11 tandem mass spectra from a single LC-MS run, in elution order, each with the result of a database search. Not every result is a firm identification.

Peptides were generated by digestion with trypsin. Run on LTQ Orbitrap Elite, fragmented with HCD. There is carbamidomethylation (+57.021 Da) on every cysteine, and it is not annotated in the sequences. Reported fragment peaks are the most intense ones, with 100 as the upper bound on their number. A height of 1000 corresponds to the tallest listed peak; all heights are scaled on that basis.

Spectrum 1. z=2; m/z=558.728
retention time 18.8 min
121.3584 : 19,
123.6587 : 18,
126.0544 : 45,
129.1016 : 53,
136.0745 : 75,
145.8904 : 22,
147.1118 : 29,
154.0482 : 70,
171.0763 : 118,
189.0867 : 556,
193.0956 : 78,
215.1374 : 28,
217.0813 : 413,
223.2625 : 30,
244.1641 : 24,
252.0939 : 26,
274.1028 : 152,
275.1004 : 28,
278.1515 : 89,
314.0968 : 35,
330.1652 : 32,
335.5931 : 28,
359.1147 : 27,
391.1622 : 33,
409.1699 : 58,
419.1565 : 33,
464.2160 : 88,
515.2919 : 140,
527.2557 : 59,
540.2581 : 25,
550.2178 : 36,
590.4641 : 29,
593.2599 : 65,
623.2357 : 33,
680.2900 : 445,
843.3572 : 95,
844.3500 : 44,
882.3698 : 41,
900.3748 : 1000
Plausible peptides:
1) SEGYSEGEMK, firm
Chemical formula: C45H69N11O20S
Residues whose order the peaks leave open: S1-E2, G7-E8
Peak assignments:
- y1-H2O, 129.1016
- imm(Y), 136.0745
- y1, 147.1118
- a2, 189.0867
- b2, 217.0813
- b3, 274.1028
- y2, 278.1515
- b4-H2O, 419.1565
- y4, 464.2160
- prec-NH3 2+, 550.2178
- y5, 593.2599
- y6, 680.2900
- y7, 843.3572
- y8-H2O, 882.3698
- y8, 900.3748

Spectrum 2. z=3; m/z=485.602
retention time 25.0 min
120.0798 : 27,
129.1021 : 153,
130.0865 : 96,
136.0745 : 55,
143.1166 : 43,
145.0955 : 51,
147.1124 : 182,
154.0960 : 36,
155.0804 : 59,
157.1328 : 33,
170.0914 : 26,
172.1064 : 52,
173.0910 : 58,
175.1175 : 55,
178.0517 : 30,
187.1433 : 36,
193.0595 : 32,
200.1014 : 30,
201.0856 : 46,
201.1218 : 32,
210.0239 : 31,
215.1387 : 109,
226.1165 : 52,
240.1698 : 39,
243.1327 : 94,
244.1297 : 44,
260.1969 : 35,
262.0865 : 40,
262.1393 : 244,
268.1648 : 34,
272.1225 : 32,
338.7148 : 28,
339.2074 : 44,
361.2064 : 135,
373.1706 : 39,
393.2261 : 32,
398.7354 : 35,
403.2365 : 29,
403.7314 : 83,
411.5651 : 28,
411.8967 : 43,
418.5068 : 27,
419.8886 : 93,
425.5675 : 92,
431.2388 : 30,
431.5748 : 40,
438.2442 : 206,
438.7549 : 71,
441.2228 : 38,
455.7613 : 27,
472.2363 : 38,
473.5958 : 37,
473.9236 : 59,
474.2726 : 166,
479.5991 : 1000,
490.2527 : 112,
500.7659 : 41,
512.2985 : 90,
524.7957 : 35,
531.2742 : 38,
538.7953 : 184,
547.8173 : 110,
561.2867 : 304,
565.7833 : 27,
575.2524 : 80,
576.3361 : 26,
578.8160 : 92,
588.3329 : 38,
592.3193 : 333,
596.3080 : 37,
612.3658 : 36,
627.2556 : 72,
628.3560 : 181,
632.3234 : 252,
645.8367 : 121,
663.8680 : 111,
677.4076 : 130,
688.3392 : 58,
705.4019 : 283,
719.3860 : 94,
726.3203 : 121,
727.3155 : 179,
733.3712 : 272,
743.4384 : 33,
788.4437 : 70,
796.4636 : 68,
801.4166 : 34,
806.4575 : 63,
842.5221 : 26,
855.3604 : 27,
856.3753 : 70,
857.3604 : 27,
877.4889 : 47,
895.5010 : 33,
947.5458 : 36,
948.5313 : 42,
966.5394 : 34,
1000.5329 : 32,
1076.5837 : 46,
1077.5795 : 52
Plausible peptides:
1) QAVRPGITAAEVDK, firm
Chemical formula: C62H107N19O21
Residues whose order the peaks leave open: P5-I7
Peak assignments:
- y1-H2O, 129.1021
- y1-NH3, 130.0865
- int. TA-CO, 145.0955
- y1, 147.1124
- int. PG, 155.0804
- a2, 172.1064
- int. TA, 173.0910
- int. IT-CO, 187.1433
- b2, 200.1014
- int. AE, 201.0856
- int. IT, 215.1387
- y2-H2O, 244.1297
- y2, 262.1393
- int. PGI, 268.1648
- int. AAE, 272.1225
- y3, 361.2064
- int. TAAE, 373.1706
- b8-H2O 2+, 403.2365
- b8-NH3 2+, 403.7314
- b4-NH3, 438.2442
- b9-H2O 2+, 438.7549
- y4-H2O, 472.2363
- b10-H2O 2+, 474.2726
- prec-H2O 3+, 479.5991
- y4, 490.2527
- y10 2+, 500.7659
- b11-H2O 2+, 538.7953
- y5, 561.2867
- y11 2+, 578.8160
- b12-H2O 2+, 588.3329
- b6-NH3, 592.3193
- y12 2+, 628.3560
- y6, 632.3234
- b13-H2O 2+, 645.8367
- y13 2+, 663.8680
- b7-NH3, 705.4019
- y7, 733.3712
- b8-NH3, 806.4575
- b9-NH3, 877.4889
- b10-H2O, 947.5458
- b10-NH3, 948.5313
- y10, 1000.5329
- b11-H2O, 1076.5837
- b11-NH3, 1077.5795

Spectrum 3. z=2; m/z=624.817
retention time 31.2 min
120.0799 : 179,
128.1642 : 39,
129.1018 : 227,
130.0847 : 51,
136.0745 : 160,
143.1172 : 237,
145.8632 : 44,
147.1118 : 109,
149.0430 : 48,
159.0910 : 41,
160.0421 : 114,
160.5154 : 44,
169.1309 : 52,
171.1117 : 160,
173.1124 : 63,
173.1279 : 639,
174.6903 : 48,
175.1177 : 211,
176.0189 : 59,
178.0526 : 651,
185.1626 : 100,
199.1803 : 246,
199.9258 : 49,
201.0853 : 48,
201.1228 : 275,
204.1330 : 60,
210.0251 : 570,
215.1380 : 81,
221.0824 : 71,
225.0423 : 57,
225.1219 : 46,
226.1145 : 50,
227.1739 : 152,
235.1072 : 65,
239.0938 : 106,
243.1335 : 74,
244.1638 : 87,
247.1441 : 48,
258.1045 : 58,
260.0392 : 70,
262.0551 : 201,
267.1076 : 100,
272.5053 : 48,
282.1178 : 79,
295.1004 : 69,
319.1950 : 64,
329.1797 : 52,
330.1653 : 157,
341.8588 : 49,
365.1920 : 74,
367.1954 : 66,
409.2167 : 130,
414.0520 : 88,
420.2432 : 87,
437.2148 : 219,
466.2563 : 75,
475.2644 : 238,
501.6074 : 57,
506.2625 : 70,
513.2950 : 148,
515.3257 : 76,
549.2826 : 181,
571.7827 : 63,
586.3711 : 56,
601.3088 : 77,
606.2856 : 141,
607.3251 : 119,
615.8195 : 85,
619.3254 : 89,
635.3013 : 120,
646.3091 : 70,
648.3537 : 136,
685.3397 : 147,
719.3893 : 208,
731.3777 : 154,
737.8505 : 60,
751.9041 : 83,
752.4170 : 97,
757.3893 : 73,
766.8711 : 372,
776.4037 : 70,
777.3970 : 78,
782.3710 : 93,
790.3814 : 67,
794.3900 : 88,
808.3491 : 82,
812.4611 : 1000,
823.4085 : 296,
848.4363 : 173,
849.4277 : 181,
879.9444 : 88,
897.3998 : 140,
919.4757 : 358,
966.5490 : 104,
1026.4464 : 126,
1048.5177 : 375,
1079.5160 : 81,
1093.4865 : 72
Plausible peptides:
1) SLEAEAVETATK, firm
Chemical formula: C52H89N13O22
Residues whose order the peaks leave open: S1-L2, A10-T11
Peak assignments:
- y1-H2O, 129.1018
- y1-NH3, 130.0847
- y1, 147.1118
- a2, 173.1279
- b2, 201.1228
- y3, 319.1950
- b3, 330.1653
- y4, 420.2432
- y5, 549.2826
- prec-H2O 2+, 615.8195
- y6, 648.3537
- y7, 719.3893
- y8, 848.4363
- y9, 919.4757
- y10, 1048.5177

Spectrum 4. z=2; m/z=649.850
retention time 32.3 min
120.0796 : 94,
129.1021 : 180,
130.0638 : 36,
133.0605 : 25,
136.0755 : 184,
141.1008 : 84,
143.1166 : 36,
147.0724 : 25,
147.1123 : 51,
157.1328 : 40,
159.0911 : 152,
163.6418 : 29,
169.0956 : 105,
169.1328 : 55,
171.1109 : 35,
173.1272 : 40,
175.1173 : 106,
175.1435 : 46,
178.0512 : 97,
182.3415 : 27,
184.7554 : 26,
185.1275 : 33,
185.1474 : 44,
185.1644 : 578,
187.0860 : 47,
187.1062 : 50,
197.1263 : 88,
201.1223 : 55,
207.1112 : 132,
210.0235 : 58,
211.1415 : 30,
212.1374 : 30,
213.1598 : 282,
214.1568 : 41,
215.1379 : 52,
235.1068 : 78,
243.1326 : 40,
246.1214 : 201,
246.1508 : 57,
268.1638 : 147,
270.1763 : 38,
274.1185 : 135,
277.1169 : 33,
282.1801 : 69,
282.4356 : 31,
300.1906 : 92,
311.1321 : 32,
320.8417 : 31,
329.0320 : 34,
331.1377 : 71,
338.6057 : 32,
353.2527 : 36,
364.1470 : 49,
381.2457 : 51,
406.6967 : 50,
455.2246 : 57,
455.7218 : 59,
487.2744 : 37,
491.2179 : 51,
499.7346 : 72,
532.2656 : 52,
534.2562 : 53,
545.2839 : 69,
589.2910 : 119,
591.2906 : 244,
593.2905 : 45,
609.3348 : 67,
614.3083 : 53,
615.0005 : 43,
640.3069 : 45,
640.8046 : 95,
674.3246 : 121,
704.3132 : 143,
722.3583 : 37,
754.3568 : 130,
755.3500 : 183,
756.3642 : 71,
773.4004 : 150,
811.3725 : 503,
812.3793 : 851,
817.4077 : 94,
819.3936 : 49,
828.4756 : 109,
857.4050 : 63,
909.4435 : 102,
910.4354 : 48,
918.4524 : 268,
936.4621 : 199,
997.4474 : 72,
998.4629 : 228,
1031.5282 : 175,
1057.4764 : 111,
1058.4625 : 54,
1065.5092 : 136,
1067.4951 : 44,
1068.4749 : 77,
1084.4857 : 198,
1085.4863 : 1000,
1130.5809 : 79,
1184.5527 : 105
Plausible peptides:
1) APVITIDGPSGSGK, good
Chemical formula: C56H95N15O20
Residues whose order the peaks leave open: A1-P2, P9-G13
Peak assignments:
- y1-H2O, 129.1021
- a2, 141.1008
- y1, 147.1123
- b2, 169.0956
- y2-NH3, 187.1062
- b3, 268.1638
- a4, 353.2527
- b4, 381.2457
- y6, 532.2656
- y7, 589.2910
- y8, 704.3132
- y9, 817.4077
- y10, 918.4524
- y11, 1031.5282
- y12, 1130.5809

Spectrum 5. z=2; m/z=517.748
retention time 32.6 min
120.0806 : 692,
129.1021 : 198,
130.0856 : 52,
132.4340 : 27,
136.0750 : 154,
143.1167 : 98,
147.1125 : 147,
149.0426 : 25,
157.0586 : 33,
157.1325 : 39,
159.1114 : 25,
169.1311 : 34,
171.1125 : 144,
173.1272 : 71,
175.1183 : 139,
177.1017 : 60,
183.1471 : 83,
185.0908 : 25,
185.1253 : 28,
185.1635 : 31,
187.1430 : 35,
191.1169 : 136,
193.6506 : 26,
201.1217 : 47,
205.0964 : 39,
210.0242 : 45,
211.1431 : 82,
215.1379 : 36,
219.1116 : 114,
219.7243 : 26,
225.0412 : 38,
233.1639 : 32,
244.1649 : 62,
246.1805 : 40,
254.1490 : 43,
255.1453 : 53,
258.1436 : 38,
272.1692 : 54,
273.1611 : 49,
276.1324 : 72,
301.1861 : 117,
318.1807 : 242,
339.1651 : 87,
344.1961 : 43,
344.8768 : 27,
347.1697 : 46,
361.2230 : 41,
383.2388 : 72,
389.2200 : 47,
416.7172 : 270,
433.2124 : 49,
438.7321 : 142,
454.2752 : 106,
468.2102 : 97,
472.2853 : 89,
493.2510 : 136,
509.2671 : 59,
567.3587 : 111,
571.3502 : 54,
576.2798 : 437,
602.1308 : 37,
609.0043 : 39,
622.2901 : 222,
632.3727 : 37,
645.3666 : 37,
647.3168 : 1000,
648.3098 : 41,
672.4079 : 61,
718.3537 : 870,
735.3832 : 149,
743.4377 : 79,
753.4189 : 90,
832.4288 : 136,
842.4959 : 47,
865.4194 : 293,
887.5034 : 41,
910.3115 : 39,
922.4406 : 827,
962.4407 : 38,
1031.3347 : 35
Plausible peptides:
1) KEENFDPR, speculative
Peak assignments:
- imm(F), 120.0806
- y1, 175.1183
- y2-NH3, 255.1453
- b2, 258.1436
- y2, 272.1692
- b5, 648.3098
Probably co-isolated: LGFAAGSMGPK [z=2] - y1 147.1125, b2 171.1125, y2 244.1649, y3 301.1861, b3 318.1807, b4 389.2200, y6 576.2798, y7 647.3168, y8 718.3537, y9 865.4194, y10 922.4406

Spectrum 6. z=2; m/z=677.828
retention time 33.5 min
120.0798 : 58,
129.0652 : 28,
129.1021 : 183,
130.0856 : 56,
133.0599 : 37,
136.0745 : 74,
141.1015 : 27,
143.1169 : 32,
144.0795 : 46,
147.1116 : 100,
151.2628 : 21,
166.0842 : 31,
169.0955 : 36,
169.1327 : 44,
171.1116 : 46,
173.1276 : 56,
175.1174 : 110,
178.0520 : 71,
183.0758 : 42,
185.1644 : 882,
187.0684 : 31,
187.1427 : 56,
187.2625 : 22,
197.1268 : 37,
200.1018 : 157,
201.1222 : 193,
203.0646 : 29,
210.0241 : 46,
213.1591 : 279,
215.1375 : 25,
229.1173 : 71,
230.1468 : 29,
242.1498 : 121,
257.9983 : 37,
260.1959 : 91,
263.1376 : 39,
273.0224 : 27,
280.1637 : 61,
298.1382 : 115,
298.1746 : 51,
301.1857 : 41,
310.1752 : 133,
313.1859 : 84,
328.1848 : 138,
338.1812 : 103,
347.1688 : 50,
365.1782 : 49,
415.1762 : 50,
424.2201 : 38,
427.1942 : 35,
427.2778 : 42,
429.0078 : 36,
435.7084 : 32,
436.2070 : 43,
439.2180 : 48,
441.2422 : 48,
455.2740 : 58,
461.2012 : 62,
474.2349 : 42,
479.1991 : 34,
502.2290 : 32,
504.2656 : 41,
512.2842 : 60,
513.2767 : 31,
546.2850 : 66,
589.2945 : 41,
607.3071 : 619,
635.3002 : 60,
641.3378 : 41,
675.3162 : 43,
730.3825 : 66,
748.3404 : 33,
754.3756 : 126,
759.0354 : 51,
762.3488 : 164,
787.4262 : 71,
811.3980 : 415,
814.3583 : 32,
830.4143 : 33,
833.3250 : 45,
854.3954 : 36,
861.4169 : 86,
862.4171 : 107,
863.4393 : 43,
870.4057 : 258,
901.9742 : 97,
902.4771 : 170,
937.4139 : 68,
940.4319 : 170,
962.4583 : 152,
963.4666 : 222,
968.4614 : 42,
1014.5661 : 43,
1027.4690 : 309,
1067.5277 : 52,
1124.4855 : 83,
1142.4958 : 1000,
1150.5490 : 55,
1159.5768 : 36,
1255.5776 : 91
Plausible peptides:
1) VIDSEGFPAEYK, firm
Chemical formula: C62H91N13O21
Residues whose order the peaks leave open: P8-A9
Peak assignments:
- imm(F), 120.0798
- y1-H2O, 129.1021
- y1-NH3, 130.0856
- imm(Y), 136.0745
- int. PA-CO, 141.1015
- y1, 147.1116
- int. PA, 169.0955
- a2, 185.1644
- int. ID-CO, 201.1222
- int. DS, 203.0646
- b2, 213.1591
- int. ID, 229.1173
- int. PAE, 298.1382
- y2, 310.1752
- b3, 328.1848
- y3, 439.2180
- int. PAEY, 461.2012
- y5-H2O, 589.2945
- y5, 607.3071
- b7, 748.3404
- y6, 754.3756
- y7, 811.3980
- y8, 940.4319
- y9, 1027.4690
- y10-H2O, 1124.4855
- y10, 1142.4958
- y11, 1255.5776

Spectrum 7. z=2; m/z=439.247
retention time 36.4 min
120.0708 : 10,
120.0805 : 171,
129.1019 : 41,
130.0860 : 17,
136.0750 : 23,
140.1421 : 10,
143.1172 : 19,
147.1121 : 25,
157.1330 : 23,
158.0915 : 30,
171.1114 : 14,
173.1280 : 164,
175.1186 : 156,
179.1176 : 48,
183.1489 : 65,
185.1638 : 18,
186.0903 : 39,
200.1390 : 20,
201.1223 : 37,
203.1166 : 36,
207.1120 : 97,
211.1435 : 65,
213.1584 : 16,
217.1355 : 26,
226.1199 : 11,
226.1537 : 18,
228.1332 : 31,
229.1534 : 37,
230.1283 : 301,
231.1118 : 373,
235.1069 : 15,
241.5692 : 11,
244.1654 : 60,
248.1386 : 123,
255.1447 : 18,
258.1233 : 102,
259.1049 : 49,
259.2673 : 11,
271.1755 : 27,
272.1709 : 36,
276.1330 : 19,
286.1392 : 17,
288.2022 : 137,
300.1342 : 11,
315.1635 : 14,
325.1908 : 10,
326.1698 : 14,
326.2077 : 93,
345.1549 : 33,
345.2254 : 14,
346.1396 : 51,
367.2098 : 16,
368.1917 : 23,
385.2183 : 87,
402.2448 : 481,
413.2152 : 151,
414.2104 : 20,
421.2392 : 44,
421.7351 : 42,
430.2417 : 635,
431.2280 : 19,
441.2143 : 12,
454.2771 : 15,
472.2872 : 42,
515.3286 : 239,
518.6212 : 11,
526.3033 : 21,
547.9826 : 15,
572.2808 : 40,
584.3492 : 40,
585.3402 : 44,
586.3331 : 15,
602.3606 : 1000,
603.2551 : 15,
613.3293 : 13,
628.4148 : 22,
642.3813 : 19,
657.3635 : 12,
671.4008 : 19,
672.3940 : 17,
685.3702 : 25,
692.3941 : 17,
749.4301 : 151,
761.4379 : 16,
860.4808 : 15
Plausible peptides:
1) QFSLNLR, firm
Chemical formula: C39H64N12O11
Residues whose order the peaks leave open: none
Peak assignments:
- imm(F), 120.0805
- y1-NH3, 158.0915
- int. SL-CO, 173.1280
- y1, 175.1186
- int. LN-CO, 200.1390
- int. SL, 201.1223
- int. FS-CO, 207.1120
- int. LN, 228.1332
- int. FS, 235.1069
- a2, 248.1386
- b2-H2O, 258.1233
- b2-NH3, 259.1049
- y2-NH3, 271.1755
- b2, 276.1330
- y2, 288.2022
- int. SLN, 315.1635
- b3-H2O, 345.1549
- b3-NH3, 346.1396
- y3-NH3, 385.2183
- y3, 402.2448
- prec-H2O 2+, 430.2417
- y4, 515.3286
- b5-H2O, 572.2808
- y5-H2O, 584.3492
- y5, 602.3606
- b6-H2O, 685.3702
- y6, 749.4301

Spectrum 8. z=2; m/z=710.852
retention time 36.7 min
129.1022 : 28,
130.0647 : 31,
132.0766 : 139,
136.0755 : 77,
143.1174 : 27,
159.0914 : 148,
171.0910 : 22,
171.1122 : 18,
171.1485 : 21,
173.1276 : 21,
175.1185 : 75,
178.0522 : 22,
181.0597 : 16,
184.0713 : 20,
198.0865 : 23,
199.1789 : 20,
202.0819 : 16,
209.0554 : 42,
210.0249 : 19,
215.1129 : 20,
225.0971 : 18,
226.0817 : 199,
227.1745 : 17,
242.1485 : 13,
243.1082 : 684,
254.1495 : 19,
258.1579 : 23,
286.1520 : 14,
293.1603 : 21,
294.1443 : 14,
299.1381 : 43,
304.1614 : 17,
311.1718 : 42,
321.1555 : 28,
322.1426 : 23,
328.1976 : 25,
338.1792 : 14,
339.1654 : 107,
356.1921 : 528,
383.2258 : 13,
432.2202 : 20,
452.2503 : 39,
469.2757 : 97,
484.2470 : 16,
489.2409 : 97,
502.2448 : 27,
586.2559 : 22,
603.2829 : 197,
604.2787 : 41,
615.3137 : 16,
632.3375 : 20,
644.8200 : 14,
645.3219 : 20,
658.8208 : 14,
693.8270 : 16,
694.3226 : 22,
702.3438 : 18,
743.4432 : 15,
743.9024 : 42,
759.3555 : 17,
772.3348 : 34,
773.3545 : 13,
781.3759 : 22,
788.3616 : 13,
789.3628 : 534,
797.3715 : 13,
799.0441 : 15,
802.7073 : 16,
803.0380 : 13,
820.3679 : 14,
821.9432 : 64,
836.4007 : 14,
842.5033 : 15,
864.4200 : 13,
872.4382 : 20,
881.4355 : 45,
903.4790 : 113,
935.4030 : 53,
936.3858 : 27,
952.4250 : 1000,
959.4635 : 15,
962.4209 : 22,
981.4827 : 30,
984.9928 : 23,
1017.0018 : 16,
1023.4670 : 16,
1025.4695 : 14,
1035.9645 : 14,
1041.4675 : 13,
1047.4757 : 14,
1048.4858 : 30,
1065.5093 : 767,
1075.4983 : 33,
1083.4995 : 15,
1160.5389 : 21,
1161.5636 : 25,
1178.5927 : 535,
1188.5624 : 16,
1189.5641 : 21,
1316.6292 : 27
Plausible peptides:
1) NQLLYWNGQER, firm
Chemical formula: C63H93N19O19
Residues whose order the peaks leave open: N1-Q2
Peak assignments:
- imm(Y), 136.0755
- imm(W), 159.0914
- y1, 175.1185
- int. LL-CO, 199.1789
- a2, 215.1129
- b2-H2O, 225.0971
- b2-NH3, 226.0817
- int. LL, 227.1745
- int. QL, 242.1485
- b2, 243.1082
- y2-H2O, 286.1520
- y2, 304.1614
- a3, 328.1976
- b3-H2O, 338.1792
- b3-NH3, 339.1654
- b3, 356.1921
- y3, 432.2202
- b4-NH3, 452.2503
- b4, 469.2757
- y4, 489.2409
- y5-NH3, 586.2559
- y5, 603.2829
- b5-NH3, 615.3137
- b5, 632.3375
- y10-H2O 2+, 644.8200
- y10-NH3 2+, 645.3219
- prec-NH3 2+, 702.3438
- y6-NH3, 772.3348
- y6, 789.3628
- y7-NH3, 935.4030
- y7, 952.4250
- y8-NH3, 1048.4858
- y8, 1065.5093
- y9-NH3, 1161.5636
- y9, 1178.5927

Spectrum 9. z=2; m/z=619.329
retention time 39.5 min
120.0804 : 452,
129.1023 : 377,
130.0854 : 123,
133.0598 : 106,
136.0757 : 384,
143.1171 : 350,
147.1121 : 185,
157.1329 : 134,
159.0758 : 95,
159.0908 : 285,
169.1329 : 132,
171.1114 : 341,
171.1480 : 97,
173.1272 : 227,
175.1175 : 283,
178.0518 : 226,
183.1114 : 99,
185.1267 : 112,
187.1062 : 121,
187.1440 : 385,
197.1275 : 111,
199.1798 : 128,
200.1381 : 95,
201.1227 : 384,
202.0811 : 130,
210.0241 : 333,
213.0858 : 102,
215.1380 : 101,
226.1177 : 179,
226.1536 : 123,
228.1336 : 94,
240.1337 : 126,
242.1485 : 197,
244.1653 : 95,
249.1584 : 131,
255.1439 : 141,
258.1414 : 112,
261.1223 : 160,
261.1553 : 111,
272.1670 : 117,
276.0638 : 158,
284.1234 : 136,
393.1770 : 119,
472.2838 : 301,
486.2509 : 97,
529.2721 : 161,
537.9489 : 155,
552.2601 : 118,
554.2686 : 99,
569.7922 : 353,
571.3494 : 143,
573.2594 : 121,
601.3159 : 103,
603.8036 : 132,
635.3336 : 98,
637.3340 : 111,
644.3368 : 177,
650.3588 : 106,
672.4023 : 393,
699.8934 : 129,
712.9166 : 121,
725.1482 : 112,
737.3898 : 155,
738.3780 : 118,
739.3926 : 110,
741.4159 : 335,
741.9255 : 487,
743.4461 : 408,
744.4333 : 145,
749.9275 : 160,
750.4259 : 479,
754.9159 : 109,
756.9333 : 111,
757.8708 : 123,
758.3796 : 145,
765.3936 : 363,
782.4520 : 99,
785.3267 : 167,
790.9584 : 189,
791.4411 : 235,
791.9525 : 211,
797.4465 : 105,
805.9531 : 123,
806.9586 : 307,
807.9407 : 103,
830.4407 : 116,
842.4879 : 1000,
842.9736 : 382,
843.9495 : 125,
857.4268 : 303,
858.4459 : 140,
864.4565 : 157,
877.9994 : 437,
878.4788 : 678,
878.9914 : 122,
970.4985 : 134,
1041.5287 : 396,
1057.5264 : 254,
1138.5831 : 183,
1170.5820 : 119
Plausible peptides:
1) VPYLQSEVFR, fair
Peak assignments:
- imm(F), 120.0804
- imm(Y), 136.0757
- a2, 169.1329
- y1, 175.1175
- b2, 197.1275
- y9 2+, 569.7922
- y5, 637.3340
- y6, 765.3936
- y7, 878.4788
- y8, 1041.5287
- y9, 1138.5831

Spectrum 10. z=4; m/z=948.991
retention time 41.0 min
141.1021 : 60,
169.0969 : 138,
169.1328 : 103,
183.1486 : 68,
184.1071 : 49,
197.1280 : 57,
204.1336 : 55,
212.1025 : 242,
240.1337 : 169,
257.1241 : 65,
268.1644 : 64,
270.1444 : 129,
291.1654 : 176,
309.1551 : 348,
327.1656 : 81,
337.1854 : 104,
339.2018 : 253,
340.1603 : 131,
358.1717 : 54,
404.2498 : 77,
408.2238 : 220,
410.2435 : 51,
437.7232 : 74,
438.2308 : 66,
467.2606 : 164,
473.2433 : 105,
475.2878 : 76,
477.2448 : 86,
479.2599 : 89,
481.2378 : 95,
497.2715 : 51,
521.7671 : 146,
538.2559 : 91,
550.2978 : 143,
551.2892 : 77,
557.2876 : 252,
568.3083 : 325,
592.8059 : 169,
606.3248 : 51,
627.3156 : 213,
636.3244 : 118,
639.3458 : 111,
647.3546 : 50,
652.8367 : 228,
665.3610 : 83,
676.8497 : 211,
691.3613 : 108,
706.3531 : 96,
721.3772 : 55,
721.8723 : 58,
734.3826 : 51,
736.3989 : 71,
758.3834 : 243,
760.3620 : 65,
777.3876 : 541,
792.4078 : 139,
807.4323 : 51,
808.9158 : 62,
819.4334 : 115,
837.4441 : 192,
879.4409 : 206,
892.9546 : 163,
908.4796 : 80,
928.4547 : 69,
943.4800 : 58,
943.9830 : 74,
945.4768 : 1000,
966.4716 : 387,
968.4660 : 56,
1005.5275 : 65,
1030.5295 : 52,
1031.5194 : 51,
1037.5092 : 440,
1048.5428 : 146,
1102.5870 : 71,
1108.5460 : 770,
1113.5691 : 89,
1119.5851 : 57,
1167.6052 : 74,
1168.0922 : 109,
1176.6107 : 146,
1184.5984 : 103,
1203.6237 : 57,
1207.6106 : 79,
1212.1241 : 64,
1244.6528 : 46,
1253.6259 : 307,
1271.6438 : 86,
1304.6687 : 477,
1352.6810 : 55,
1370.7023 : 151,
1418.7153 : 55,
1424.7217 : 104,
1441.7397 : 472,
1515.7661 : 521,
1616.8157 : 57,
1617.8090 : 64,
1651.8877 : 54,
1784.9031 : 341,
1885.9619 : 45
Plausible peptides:
1) NPQPTPAAPAPAASVAPIQQTPATPNPVAASSTSEALSGK, firm
Chemical formula: C164H266N46O57
Residues whose order the peaks leave open: N1-P2, P4-T5, P6-A7, P9-A10, P11-A12, P17-I18, P22-A23, S34-E35, G39-K40
Peak assignments:
- int. PA-CO, 141.1021
- int. PA, 169.0969
- int. PV-CO, 169.1328
- a2, 184.1071
- int. PV, 197.1280
- y2, 204.1336
- b2, 212.1025
- int. PAA, 240.1337
- int. QQ, 257.1241
- int. VAP, 268.1644
- int. TPA, 270.1444
- y3, 291.1654
- int. PNP, 309.1551
- int. QPT, 327.1656
- int. PAAP, 337.1854
- int. PIQ, 339.2018
- b3, 340.1603
- int. QQT, 358.1717
- y4, 404.2498
- int. PNPV, 408.2238
- int. PTPAA, 438.2308
- int. PIQQ, 467.2606
- y5, 475.2878
- int. PNPVA, 479.2599
- int. PATPN, 481.2378
- int. PAASVA, 497.2715
- b5, 538.2559
- int. PNPVAA, 550.2978
- int. PIQQT, 568.3083
- y14 2+, 652.8367
- int. PIQQTP, 665.3610
- y7, 691.3613
- b7, 706.3531
- y16 2+, 758.3834
- b8-NH3, 760.3620
- b8, 777.3876
- y8, 792.4078
- y17 2+, 808.9158
- y9, 879.4409
- y19 2+, 892.9546
- b10-NH3, 928.4547
- y20 2+, 943.4800
- y20 2+ iso1, 943.9830
- b10, 945.4768
- y10, 966.4716
- y11, 1037.5092
- y12, 1108.5460
- b12, 1113.5691
- y24-H2O 2+, 1167.6052
- y24-NH3 2+, 1168.0922
- y24 2+, 1176.6107
- b13, 1184.5984
- y25-NH3 2+, 1203.6237
- y13, 1207.6106
- y25 2+, 1212.1241
- b14-H2O, 1253.6259
- b14, 1271.6438
- y14, 1304.6687
- b15-H2O, 1352.6810
- b15, 1370.7023
- y15, 1418.7153
- y30 2+, 1424.7217
- b16, 1441.7397
- y16, 1515.7661
- y17, 1616.8157
- y17 iso1, 1617.8090
- b18, 1651.8877
- y19, 1784.9031
- y20, 1885.9619

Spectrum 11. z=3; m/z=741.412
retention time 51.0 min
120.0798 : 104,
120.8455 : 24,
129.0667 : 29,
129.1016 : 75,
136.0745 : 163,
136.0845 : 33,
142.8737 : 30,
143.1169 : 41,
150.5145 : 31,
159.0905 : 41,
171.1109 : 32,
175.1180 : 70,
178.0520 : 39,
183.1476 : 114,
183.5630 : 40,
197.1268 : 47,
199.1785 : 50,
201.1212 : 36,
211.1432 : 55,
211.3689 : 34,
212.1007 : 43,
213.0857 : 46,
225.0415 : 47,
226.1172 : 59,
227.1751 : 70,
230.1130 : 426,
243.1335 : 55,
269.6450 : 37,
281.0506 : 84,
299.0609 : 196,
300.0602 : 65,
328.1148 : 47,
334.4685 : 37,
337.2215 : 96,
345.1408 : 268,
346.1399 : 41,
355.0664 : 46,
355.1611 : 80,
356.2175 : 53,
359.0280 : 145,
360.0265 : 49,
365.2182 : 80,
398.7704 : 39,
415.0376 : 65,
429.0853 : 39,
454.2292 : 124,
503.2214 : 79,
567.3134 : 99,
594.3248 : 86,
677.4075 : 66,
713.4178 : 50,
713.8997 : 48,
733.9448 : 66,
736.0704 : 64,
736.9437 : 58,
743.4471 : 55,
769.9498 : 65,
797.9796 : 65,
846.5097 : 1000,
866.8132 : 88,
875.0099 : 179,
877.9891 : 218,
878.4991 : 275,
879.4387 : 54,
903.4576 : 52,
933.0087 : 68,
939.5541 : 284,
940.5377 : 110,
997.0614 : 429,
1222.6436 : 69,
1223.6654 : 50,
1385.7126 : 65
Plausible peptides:
1) TQDWPQLTIVRPSLLLGER, good
Chemical formula: C100H164N28O29
Residues whose order the peaks leave open: T1-Q2, T8-E18
Peak assignments:
- imm(W), 159.0905
- y1, 175.1180
- b2-H2O, 212.1007
- b2-NH3, 213.0857
- b2, 230.1130
- b3-NH3, 328.1148
- b3, 345.1408
- y12 2+, 677.4075
- y13 2+, 733.9448
- y14 2+, 797.9796
- y15 2+, 846.5097
- y16 2+, 939.5541
- y17 2+, 997.0614